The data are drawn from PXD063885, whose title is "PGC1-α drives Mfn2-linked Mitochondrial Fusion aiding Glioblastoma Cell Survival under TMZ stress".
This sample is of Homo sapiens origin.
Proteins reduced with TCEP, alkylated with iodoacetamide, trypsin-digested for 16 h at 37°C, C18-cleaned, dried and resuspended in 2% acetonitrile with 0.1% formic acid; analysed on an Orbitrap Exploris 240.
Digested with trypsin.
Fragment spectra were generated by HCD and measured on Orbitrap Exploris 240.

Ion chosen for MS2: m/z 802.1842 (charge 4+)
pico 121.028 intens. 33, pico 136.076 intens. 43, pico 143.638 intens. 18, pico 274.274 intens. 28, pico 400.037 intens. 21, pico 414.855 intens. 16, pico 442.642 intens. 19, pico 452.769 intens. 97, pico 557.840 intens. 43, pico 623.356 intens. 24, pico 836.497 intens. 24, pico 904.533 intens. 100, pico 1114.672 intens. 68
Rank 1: GGVDDEVTLSAYITIALLEMPLPVTHPVVR
P(correct): 0.60
Precursor neutral mass: 3204.708 Da
Peak annotations: 904.533 = y8, 452.769 = y8++, 1114.672 = y10, 557.840 = y10++, 623.356 = y11++, 836.497 = y15++, 136.076 = imm. Y